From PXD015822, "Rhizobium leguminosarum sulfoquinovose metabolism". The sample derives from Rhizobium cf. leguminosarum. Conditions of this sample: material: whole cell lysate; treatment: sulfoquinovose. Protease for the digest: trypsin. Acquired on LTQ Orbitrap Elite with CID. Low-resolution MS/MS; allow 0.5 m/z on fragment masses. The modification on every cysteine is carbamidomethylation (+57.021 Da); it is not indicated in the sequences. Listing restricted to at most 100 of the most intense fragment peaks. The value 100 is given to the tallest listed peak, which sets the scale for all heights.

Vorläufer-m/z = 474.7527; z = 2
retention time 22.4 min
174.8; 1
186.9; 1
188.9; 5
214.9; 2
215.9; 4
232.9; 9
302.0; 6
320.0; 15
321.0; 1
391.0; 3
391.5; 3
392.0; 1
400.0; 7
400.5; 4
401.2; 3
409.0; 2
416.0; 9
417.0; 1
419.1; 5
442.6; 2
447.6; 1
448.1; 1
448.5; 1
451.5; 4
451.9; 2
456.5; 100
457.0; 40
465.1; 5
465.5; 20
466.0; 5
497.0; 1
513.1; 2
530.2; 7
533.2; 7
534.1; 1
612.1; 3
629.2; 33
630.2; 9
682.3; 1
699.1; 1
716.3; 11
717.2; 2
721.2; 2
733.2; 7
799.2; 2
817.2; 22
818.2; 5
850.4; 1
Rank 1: SKAENVSTL
Match confidence: low
Other contenders: SKAENVSTI (low)
The I/L forms fit the peaks equally well.
Ions assigned (best match): b(2) (215.9), y(2) (232.9), y(3)-H2O (302.0), y(3) (320.0), b(4) (416.0), b(4) M+1 (417.0), y(4) (419.1), precursor-H2O²⁺ (465.5), b(5) (530.2), y(5) (533.2), y(5) M+1 (534.1), b(6)-NH3 (612.1), b(6) (629.2), b(6) M+1 (630.2), b(7) (716.3), b(7) M+1 (717.2), y(7) (733.2), b(8)-H2O (799.2), b(8) (817.2), b(8) M+1 (818.2)